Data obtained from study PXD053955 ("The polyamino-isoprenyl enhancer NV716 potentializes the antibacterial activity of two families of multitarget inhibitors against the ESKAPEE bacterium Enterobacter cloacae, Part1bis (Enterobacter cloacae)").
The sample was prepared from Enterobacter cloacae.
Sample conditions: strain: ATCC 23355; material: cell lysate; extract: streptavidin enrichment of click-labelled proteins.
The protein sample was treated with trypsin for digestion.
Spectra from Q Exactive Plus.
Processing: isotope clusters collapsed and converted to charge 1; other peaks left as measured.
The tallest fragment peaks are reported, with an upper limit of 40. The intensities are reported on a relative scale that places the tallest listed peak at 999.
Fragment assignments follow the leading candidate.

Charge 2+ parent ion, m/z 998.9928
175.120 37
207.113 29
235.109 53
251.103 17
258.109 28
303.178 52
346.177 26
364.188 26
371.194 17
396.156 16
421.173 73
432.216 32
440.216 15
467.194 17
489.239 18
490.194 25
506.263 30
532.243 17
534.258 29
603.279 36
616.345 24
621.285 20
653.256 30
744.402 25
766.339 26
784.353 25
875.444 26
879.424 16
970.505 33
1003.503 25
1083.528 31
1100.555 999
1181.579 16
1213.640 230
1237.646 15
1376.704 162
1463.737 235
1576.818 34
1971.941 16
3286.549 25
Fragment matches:
| m/z | ion |
|---|---|
| 175.120 | y1 +R |
| 303.178 | y2 +Q |
| 616.345 | y5 +ALE |
| 744.402 | y6 +Q |
| 875.444 | y7 +M |
| 1003.503 | y8 +Q |
| 1100.555 | y9 +P |
| 1213.640 | y10 +L |
| 1376.704 | y11 +Y |
| 1463.737 | y12 +S |
| 1576.818 | y13 +L |
| 235.109 | b2 +YA |
| 421.173 | b4 +AD |
| 534.258 | b5 +L |
| 621.285 | b6 +S |
| 784.353 | b7 +Y |
| 1083.528 | y9-NH3 |
| 603.279 | b6-H2O |
| 766.339 | b7-H2O |
| 879.424 | b8-H2O |
| 207.113 | a2 |
| 506.263 | a5 |
| 251.103 | SY internal |
| 258.109 | EQ internal |
| 346.177 | LSY-H2O internal |
| 364.188 | LSY internal |
| 371.194 | LEQ internal |
Proposed peptide: YAADLSYLPQMQALEQR, 99%
Chemical formula: C88H137N23O28S | Explained intensity: 90% | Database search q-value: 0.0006 | Residues whose order the peaks leave open: Y1-A2, A3-D4, A13-E15